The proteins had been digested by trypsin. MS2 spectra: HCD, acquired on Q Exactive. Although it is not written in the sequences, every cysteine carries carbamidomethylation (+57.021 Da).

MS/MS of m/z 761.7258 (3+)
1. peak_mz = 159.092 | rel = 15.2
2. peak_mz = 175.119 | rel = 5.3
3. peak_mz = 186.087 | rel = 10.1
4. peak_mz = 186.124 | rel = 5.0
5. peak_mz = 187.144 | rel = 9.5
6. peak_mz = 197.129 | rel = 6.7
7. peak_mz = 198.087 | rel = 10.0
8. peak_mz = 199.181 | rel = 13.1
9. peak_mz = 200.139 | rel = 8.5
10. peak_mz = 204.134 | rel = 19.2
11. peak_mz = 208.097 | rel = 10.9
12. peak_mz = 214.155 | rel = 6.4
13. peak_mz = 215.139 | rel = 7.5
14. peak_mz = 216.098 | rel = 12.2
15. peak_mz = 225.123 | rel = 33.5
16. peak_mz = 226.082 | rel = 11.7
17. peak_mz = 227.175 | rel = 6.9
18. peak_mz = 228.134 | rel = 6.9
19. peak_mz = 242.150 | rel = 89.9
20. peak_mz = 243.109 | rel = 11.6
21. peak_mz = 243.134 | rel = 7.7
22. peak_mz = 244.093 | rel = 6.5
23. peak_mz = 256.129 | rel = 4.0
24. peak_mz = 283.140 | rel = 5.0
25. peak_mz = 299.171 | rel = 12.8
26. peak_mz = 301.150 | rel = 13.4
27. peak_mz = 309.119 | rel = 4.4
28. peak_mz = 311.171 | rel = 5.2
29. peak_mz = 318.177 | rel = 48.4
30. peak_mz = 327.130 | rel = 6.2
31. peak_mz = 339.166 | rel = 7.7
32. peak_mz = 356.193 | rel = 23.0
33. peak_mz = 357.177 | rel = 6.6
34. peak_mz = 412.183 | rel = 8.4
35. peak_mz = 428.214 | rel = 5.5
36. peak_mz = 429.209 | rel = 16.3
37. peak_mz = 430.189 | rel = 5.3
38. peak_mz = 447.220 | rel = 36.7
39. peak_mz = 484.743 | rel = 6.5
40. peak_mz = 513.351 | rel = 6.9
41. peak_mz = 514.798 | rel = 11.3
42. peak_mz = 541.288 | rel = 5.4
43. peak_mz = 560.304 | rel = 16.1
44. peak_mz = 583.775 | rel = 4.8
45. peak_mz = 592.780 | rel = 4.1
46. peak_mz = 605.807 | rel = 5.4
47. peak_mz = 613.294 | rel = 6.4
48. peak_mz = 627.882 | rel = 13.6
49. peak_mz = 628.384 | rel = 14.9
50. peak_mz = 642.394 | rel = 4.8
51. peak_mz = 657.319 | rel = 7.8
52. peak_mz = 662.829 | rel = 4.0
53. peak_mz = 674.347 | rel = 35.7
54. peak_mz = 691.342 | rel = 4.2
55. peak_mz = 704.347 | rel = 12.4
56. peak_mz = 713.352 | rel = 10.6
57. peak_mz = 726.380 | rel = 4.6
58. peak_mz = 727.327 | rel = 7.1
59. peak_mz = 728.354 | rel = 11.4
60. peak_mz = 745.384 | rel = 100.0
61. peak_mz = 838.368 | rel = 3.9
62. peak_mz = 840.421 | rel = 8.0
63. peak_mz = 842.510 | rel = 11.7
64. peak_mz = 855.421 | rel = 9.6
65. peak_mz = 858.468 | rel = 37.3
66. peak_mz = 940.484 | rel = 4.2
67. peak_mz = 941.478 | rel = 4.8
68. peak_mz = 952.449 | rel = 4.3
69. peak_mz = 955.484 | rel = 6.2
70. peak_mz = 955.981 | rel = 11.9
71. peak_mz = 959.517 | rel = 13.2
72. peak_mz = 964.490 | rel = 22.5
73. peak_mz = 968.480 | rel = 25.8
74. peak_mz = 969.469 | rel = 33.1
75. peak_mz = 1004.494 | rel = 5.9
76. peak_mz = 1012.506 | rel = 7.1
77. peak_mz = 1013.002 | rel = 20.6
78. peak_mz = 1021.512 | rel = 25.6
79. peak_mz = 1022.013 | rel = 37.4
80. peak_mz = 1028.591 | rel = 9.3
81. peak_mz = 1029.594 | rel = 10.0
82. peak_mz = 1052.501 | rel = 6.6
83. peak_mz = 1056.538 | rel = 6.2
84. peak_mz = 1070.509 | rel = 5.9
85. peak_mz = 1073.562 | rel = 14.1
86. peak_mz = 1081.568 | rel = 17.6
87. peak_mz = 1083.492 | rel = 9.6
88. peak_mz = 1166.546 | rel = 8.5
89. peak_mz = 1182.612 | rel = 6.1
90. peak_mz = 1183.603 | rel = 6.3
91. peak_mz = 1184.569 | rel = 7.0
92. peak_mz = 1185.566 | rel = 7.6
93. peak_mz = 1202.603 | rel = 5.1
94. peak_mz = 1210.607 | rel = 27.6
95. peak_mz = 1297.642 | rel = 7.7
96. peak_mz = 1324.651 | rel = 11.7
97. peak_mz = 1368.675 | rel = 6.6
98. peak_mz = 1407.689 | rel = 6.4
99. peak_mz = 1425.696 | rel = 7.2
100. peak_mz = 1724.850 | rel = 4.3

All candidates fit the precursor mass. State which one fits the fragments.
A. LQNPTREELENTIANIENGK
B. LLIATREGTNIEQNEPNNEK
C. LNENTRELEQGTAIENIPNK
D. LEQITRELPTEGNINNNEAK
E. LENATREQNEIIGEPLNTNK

(A)

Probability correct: 0.99
Identified fragments:
186.087 AN internal
186.124 y2-H2O
187.144 TI-CO internal
197.129 TI-H2O internal
198.087 NT-H2O internal
200.139 NI-CO internal
204.134 y2
214.155 a2
215.139 TI internal
216.098 NT internal
225.123 b2-NH3
226.082 EN-H2O internal
228.134 NI internal
242.150 b2
243.109 QN internal
243.134 EL internal
244.093 EN internal
299.171 IAN internal
301.150 y3-NH3
318.177 y3
339.166 b3-NH3
356.193 b3
357.177 LEN internal
428.214 ANIE internal
429.209 y4-H2O
430.189 y4-NH3
447.220 y4
484.743 b8++
541.288 b9++
560.304 y5
605.807 b10++
613.294 PTREE internal
657.319 y6-NH3
662.829 b11++
674.347 y6
704.347 b12-H2O++
713.352 b12++
726.380 PTREEL internal
728.354 y7-NH3
745.384 y7
858.468 y8
940.484 a8
955.484 y17-H2O++
955.981 y17-NH3++
959.517 y9
964.490 y17++
968.480 b8
1012.506 y18-H2O++
1013.002 y18-NH3++
1021.512 y18++
1022.013 y18++ isotope
1056.538 y10-NH3
1073.562 y10
1081.568 b9
1182.612 a10
1185.566 y11-NH3
1202.603 y11
1210.607 b10
1324.651 b11
1407.689 b12-H2O
1425.696 b12